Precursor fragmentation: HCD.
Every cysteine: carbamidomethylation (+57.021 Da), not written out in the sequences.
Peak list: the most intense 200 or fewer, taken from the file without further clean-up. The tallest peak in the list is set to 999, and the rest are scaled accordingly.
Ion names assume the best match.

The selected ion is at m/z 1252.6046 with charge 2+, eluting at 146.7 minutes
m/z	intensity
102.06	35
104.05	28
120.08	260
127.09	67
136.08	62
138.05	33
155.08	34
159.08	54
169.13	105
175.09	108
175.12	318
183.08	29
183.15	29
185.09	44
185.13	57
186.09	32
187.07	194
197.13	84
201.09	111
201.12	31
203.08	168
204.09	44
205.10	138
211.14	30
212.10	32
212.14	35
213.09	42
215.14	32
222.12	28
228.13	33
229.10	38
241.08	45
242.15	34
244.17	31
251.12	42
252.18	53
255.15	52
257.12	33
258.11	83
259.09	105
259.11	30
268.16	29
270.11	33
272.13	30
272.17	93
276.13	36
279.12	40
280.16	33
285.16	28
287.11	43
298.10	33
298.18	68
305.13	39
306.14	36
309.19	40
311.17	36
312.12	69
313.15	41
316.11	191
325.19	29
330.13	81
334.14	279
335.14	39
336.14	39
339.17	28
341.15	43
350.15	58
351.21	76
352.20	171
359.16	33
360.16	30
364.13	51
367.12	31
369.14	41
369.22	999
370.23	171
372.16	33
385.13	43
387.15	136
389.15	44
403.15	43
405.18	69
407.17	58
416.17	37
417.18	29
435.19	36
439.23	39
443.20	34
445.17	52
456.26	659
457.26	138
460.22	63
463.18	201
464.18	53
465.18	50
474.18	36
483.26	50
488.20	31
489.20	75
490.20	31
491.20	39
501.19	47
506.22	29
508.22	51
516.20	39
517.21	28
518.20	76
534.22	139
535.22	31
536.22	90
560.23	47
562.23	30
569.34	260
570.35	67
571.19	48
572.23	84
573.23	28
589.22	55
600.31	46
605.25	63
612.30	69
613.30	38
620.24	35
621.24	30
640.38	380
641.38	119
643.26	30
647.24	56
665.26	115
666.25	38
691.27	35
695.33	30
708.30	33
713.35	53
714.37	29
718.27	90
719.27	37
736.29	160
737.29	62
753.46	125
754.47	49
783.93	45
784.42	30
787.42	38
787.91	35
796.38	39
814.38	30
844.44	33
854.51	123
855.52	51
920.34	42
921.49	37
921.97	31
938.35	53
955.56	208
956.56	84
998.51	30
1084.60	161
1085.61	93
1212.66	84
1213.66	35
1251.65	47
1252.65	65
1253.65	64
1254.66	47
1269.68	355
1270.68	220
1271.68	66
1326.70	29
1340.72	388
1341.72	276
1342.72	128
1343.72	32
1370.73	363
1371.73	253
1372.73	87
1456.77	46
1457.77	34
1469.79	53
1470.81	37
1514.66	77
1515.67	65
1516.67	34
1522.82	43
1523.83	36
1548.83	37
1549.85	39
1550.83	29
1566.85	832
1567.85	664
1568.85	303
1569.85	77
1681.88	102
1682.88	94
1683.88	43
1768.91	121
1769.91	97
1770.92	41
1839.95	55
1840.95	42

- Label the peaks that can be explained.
  175.12 → y1
272.17 → y2
369.22 → y3
456.26 → y4
569.34 → y5
640.38 → y6
753.46 → y7
854.51 → y8
955.56 → y9
1084.60 → y10
1212.66 → y11
1269.68 → y12
1370.73 → y13
1469.79 → y14
1566.85 → y15
783.93 → y15^2+
1681.88 → y16
1768.91 → y17
1839.95 → y18
203.08 → b2
350.15 → b3
407.17 → b4
536.22 → b5
665.26 → b6
938.35 → b9
255.15 → y2-NH3
351.21 → y3-H2O
352.20 → y3-NH3
439.23 → y4-NH3
1548.83 → y15-H2O
518.20 → b5-H2O
647.24 → b6-H2O
175.09 → a2
508.22 → a5
159.08 → int AS
169.13 → int PV-CO
183.08 → int EA-H2O
185.09 → int SP
185.13 → int LA
186.09 → int GQ
187.07 → int GE
197.13 → int PV
201.09 → int EA
201.12 → int VT
205.10 → int FG
213.09 → int DP
215.14 → int TL
251.12 → int MF-CO
258.11 → int QE
279.12 → int MF
280.16 → int PVT-H2O
298.10 → int GEE-H2O
298.18 → int PVT
312.12 → int EEA-H2O
316.11 → int GEE
330.13 → int EEA
334.14 → int FGE
336.14 → int MFG
341.15 → int QET-H2O
359.16 → int QET
387.15 → int GEEA
403.15 → int EASD
463.18 → int FGEE
465.18 → int MFGE
483.26 → int PVTGQ
612.30 → int PVTGQE
102.06 → immonium E
104.05 → immonium M
120.08 → immonium F
204.09 → b2 iso1
259.11 → int QE iso1
335.14 → int FGE iso1
370.23 → y3 iso1
457.26 → y4 iso1
464.18 → int FGEE iso1
570.35 → y5 iso1
613.30 → int PVTGQE iso1
641.38 → y6 iso1
666.25 → b6 iso1
754.47 → y7 iso1
855.52 → y8 iso1
956.56 → y9 iso1
1085.61 → y10 iso1
1213.66 → y11 iso1
1270.68 → y12 iso1
1271.68 → y12 iso2
1371.73 → y13 iso1
1372.73 → y13 iso2
1470.81 → y14 iso1
1549.85 → y15-H2O iso1
1567.85 → y15 iso1
1568.85 → y15 iso2
1569.85 → y15 iso3
1682.88 → y16 iso1
1683.88 → y16 iso2
1769.91 → y17 iso1
1770.92 → y17 iso2
1840.95 → y18 iso1

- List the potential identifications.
  AMFGEEASDPVTGQETTLALSPPR
Estimated confidence: 99%
Other contenders: n/a

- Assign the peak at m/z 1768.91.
  The peak at m/z 1768.91 is assigned to y17, which represents the last 17 residues (SDPVTGQETTLALSPPR), charge 1+.

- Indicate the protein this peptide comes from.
  Collagen alpha-1(XIV) chain (COL14A1, Q05707), residues 516 to 539.